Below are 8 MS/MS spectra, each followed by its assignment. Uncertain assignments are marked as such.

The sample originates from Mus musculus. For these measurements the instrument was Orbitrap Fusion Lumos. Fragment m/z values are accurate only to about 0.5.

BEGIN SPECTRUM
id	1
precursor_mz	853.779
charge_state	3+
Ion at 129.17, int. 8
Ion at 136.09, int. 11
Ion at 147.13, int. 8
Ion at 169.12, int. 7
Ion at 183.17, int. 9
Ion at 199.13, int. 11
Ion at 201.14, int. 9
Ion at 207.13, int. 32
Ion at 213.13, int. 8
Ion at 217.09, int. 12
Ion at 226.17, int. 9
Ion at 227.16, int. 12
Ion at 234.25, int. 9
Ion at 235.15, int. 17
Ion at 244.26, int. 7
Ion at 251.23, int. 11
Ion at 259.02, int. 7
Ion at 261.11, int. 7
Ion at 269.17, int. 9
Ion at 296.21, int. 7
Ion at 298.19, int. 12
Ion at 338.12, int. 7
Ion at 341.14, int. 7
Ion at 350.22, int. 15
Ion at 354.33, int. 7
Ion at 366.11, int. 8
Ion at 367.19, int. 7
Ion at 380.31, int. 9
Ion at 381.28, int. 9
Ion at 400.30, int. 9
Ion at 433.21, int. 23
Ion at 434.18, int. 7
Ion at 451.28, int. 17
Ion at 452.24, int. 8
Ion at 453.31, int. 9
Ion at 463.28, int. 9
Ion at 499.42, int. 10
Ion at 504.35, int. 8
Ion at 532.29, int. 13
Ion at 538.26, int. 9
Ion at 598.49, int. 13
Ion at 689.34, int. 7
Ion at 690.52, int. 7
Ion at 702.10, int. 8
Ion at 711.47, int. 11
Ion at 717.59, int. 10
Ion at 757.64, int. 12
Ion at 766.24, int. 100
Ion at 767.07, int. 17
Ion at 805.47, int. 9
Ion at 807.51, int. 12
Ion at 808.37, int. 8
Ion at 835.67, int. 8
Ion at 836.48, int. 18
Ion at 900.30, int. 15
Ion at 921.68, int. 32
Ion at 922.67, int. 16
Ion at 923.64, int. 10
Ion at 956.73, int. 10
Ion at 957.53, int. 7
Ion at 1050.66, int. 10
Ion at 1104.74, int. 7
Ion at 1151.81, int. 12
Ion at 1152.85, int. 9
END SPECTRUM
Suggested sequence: SFDTVIGAGT(+79.97)PPGQTEPLLVVRPK
ID confidence: very strong, 98%
Alternatives: none in contention
Chemical formula: C112H184N29O37P; Matched intensity: 54%
Ion assignments:
  129.17 y1-H2O
  147.13 y1
  207.13 a2
  226.17 y2-H2O or b4++
  227.16 y2-NH3
  235.15 b2
  244.26 y2
  350.22 b3
  400.30 y3
  433.21 b4-H2O
  434.18 b4-H2O 13C
  451.28 b4
  499.42 y4
  532.29 b5-H2O
  598.49 y5
  711.47 y6
  717.59 y13++
  766.24 y14++
  900.30 y18-H3PO4++
  921.68 y8
  922.67 y8 13C
  956.73 y19-H3PO4++
  1050.66 y9
  1151.81 y10
  1152.85 y10 13C

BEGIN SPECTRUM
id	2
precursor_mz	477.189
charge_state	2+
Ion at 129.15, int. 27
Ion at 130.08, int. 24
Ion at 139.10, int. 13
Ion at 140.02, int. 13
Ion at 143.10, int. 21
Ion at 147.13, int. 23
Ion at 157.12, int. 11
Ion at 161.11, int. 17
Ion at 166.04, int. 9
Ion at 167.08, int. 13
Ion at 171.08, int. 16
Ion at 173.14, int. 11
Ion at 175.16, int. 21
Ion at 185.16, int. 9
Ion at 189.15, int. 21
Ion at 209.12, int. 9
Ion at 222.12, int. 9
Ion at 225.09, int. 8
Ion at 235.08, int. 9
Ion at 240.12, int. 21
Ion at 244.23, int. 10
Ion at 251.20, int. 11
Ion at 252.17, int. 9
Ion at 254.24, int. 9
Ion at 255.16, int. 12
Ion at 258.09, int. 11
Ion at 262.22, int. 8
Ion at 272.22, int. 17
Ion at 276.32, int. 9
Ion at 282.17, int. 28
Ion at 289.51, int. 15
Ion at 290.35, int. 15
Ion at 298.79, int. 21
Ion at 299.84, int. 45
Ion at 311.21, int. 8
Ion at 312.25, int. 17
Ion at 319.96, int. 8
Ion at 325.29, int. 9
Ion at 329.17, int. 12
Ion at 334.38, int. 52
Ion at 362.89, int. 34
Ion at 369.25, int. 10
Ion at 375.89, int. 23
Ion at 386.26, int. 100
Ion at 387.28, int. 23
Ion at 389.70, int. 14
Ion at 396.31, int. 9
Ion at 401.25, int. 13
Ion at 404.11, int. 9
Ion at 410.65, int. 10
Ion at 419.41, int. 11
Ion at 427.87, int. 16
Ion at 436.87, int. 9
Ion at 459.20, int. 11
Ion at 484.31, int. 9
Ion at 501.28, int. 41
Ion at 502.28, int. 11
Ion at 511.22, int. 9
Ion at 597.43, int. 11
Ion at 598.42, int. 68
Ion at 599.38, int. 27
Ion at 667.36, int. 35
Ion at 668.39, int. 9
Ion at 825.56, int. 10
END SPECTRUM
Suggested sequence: STS(+79.97)PDGGPR
ID confidence: strong, 95%
Alternatives: none in contention
Chemical formula: C34H57N12O18P; Matched intensity: 52%
Ion assignments:
  157.12 y1-H2O
  161.11 a2
  171.08 b2-H2O
  175.16 y1
  189.15 b2
  251.20 y5++
  254.24 y2-H2O
  255.16 y2-NH3
  258.09 b3-H3PO4
  272.22 y2
  299.84 y6++
  311.21 y3-H2O
  312.25 y3-NH3
  329.17 y3
  334.38 y7-H3PO4++
  369.25 y4-NH3
  386.26 y4
  387.28 y4 13C
  501.28 y5
  502.28 y5 13C
  598.42 y6
  599.38 y6 13C
  667.36 y7-H3PO4
  668.39 y7-H3PO4 13C

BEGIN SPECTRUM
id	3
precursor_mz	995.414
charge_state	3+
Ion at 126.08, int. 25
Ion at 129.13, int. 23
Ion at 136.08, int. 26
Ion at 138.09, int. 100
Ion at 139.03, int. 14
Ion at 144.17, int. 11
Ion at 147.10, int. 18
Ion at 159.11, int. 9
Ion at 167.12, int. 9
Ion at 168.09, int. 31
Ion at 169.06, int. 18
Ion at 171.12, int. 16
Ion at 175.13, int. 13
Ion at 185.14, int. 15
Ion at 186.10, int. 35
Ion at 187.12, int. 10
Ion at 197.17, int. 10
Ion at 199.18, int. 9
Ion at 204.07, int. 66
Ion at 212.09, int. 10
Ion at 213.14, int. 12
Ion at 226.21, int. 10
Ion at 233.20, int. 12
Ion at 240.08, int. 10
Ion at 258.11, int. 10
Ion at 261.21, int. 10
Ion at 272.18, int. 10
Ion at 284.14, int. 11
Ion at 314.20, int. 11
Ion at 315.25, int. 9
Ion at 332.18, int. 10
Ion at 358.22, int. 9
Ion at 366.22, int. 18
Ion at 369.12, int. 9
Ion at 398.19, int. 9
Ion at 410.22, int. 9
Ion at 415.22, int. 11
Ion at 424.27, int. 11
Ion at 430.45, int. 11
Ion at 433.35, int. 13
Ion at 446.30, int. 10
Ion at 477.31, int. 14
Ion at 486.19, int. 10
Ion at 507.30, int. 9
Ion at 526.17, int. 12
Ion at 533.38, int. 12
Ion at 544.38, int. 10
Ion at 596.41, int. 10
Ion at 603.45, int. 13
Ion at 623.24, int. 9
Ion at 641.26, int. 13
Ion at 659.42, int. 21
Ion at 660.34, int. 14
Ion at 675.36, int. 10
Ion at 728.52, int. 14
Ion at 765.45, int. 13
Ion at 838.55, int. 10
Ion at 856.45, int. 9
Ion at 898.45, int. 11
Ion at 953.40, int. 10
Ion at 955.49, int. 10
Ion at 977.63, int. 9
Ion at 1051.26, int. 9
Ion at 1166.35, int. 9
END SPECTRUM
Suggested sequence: unidentified

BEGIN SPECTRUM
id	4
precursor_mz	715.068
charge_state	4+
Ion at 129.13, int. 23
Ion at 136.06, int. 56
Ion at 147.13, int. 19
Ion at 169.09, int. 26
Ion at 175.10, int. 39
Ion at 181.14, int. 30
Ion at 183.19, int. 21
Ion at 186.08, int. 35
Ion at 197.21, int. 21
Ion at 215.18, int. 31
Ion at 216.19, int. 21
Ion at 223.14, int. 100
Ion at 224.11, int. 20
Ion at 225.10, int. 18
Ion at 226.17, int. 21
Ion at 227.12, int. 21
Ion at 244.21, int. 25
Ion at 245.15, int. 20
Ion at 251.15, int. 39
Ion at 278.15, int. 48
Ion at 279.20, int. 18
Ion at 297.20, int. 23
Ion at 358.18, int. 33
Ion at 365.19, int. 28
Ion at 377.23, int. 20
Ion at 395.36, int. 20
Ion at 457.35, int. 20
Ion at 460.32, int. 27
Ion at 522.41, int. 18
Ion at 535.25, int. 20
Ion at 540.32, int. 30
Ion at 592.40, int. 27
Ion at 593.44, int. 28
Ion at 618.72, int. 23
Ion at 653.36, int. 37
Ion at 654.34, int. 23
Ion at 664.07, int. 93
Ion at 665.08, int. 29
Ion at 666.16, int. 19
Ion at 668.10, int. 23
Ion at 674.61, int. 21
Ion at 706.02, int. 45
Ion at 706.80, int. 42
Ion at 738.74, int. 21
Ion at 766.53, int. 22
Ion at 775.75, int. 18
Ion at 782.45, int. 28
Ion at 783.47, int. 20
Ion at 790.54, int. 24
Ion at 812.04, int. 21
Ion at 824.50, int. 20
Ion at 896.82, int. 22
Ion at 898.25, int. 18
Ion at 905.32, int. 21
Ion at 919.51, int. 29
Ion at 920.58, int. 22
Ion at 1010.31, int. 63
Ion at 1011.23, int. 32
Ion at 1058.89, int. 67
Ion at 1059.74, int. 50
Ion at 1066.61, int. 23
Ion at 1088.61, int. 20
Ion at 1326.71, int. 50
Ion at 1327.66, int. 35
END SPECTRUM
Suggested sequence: SYNVT(+79.97)PPPIEESHPYFHEIYSDR
ID confidence: very strong, 98%
Alternatives: none in contention
Chemical formula: C127H178N31O43P; Matched intensity: 46%
Ion assignments:
  136.06 immonium Y
  175.10 y1
  223.14 a2
  251.15 b2
  365.19 b3
  377.23 y3
  460.32 y7++
  540.32 y4
  653.36 y5
  664.07 y10++
  706.02 y17+++
  738.74 y18+++
  766.53 b13++
  782.45 y6
  905.32 y14++
  919.51 y7
  920.58 y7 13C
  1010.31 y16++
  1058.89 y17++
  1066.61 y8
  1326.71 y10
  1327.66 y10 13C

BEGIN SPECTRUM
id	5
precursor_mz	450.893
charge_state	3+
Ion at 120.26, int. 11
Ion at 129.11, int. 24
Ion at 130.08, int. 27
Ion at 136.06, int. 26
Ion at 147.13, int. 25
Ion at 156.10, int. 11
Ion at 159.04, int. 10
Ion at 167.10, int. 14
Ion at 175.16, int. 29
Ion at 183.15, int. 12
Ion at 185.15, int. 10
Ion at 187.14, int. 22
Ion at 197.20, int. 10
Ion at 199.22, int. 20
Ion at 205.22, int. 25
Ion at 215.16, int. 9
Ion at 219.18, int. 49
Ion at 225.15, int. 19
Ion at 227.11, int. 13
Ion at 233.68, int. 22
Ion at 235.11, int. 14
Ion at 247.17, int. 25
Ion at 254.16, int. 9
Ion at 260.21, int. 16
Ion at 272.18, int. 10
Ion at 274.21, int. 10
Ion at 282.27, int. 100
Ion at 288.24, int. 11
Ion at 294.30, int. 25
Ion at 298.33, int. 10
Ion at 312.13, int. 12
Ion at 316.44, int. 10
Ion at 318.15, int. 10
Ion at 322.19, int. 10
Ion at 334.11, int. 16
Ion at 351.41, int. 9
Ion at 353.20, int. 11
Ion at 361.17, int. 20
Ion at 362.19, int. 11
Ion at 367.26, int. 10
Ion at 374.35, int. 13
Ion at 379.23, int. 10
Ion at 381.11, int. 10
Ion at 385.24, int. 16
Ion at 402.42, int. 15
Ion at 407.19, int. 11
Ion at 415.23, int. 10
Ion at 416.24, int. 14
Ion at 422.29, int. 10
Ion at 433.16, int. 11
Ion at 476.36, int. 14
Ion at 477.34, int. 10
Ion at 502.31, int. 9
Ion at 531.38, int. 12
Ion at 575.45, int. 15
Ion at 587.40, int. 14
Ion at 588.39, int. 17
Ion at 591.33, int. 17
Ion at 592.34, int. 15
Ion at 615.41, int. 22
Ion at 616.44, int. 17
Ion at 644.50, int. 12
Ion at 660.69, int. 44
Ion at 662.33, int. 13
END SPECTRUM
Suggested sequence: HSSIS(+79.97)PSTLTLK
ID confidence: strong, 90%
Alternatives: none in contention
Chemical formula: C55H96N15O22P; Matched intensity: 18%
Ion assignments:
  129.11 y1-H2O
  130.08 y1-NH3
  147.13 y1
  225.15 b2
  260.21 y2
  312.13 b3
  361.17 y3
  407.19 b4-H2O
  575.45 y5
  591.33 b6-H3PO4
  662.33 y6

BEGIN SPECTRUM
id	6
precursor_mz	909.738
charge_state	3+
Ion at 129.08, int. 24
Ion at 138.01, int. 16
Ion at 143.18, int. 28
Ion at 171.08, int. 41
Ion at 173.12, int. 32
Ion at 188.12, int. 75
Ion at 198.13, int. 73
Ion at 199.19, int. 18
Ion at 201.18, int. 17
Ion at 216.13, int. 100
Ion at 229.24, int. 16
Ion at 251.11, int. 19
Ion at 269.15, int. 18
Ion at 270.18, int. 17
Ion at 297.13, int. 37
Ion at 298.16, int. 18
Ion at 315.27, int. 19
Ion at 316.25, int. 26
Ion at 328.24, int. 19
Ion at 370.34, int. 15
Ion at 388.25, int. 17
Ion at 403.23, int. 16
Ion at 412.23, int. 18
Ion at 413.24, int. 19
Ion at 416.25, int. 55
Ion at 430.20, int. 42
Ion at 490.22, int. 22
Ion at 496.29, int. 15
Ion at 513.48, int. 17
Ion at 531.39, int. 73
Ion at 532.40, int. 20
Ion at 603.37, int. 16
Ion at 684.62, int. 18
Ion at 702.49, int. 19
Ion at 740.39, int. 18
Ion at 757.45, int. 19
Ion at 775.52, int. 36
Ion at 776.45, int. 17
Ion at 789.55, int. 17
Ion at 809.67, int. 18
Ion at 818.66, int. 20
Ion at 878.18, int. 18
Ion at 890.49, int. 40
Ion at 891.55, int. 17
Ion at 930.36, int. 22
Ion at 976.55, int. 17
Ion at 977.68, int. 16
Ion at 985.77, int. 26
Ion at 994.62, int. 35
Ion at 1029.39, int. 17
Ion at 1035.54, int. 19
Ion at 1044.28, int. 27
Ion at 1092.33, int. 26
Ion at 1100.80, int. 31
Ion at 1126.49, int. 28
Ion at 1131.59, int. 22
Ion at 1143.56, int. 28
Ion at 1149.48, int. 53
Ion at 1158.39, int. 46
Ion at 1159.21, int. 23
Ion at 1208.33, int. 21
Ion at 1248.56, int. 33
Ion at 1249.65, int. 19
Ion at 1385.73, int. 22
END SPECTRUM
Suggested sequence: NTVDLVNT(+79.97)HHLHSSSDDEDDRLK
ID confidence: very weak, 35%
Alternatives: NTVDLVNTHHLHSS(+79.97)SDDEDDRLK (very weak, 25%); NTVDLVNTHHLHSSS(+79.97)DDEDDRLK (very weak, 20%); NTVDLVNTHHLHS(+79.97)SSDDEDDRLK (very weak, 15%)
Ion assignments (top candidate):
  129.08 y1-H2O
  188.12 a2
  198.13 b2-H2O
  216.13 b2
  297.13 b3-H2O
  315.27 b3
  388.25 y6++
  412.23 b4-H2O
  413.24 b4-NH3
  416.25 y3
  430.20 b4
  531.39 y4
  532.40 y4 13C
  702.49 y12++
  757.45 y6-H2O
  775.52 y6
  776.45 y6 13C
  818.66 b14++ or y14-H2O++
  890.49 y7
  891.55 y7 13C
  976.55 b9-H3PO4
  994.62 y17-H3PO4++
  1044.28 y18-H3PO4++
  1100.80 y19-H3PO4++
  1149.48 y19++

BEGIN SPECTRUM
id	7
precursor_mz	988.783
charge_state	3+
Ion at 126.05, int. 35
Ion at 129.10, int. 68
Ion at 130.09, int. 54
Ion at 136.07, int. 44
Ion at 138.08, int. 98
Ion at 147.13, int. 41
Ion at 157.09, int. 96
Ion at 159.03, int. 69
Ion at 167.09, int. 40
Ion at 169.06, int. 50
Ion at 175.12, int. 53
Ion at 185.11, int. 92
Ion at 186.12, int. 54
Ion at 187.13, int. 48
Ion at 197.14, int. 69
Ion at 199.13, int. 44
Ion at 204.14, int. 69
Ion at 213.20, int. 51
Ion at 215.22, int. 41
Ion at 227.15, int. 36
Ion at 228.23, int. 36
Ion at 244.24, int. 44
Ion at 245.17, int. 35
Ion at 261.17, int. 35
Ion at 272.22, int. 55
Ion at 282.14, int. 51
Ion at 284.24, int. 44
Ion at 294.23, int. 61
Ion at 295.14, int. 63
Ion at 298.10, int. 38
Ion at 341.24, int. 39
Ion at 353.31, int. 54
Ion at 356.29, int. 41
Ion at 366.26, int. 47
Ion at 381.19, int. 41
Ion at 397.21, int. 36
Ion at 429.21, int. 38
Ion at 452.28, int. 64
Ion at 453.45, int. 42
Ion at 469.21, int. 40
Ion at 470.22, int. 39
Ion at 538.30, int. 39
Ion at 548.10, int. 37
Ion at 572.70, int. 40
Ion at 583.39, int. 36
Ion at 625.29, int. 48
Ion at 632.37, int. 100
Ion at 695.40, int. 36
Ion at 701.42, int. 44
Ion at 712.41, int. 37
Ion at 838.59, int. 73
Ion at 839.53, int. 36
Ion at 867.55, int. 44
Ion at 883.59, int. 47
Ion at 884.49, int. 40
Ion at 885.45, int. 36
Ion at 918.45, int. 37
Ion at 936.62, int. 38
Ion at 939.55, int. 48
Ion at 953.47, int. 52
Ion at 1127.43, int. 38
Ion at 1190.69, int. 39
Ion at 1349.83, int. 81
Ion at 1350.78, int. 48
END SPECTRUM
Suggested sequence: SPPVAMETASTGM(+15.99)AAVPDALDHS(+79.97)PSSTLK
ID confidence: moderate, 65%
Alternatives: SPPVAMETASTGM(+15.99)AAVPDALDHSPSS(+79.97)TLK (very weak, 15%); SPPVAMETASTGM(+15.99)AAVPDALDHSPS(+79.97)STLK (very weak, 10%); SPPVAMETASTGM(+15.99)AAVPDALDHSPSST(+79.97)LK (very weak, 5%)
Ion assignments (top candidate):
  129.10 y1-H2O
  147.13 y1
  157.09 a2
  167.09 b2-H2O
  185.11 b2
  282.14 b3
  381.19 b4
  452.28 b5
  583.39 b6
  632.37 y6
  701.42 y7-H3PO4
  712.41 b7
  918.45 y17++
  953.47 y9-H3PO4 or b10-H2O
  1127.43 y22++

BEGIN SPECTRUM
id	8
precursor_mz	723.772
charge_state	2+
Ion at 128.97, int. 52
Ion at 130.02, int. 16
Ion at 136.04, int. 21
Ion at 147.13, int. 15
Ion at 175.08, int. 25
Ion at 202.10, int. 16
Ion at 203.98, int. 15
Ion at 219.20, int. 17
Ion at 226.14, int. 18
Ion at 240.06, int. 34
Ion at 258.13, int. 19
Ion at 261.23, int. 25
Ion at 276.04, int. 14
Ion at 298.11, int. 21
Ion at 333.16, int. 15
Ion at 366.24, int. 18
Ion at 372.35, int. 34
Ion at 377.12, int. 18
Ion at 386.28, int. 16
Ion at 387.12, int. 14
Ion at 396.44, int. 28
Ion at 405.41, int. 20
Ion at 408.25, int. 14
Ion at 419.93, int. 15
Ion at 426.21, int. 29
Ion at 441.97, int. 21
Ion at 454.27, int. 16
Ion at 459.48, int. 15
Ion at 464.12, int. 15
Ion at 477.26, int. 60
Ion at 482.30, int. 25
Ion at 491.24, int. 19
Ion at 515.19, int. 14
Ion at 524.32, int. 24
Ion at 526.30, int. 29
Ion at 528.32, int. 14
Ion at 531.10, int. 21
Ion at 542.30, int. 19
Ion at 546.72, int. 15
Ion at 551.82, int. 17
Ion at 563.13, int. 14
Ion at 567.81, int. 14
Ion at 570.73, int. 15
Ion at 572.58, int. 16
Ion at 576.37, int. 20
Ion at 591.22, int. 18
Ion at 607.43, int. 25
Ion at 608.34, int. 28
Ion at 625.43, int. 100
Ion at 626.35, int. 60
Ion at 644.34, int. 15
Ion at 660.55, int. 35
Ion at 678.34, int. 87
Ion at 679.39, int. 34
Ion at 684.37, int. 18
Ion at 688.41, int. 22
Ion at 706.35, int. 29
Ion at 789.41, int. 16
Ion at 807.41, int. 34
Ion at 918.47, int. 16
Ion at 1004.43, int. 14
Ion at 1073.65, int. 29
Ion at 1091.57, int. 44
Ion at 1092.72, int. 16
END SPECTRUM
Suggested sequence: EQSS(+79.97)QESGEETR
ID confidence: strong, 85%
Alternatives: EQS(+79.97)SQESGEETR (very weak, 15%)
Chemical formula: C51H84N17O30P; Matched intensity: 26%
Ion assignments (top candidate):
  175.08 y1
  240.06 b2-H2O
  258.13 b2
  276.04 y2
  405.41 y3
  542.30 b5-H3PO4
  551.82 y9++
  591.22 y5
  678.34 y6
  679.39 y6 13C
  789.41 y7-H2O
  807.41 y7
  1004.43 y9-H3PO4
  1091.57 y10-H3PO4
  1092.72 y10-H3PO4 13C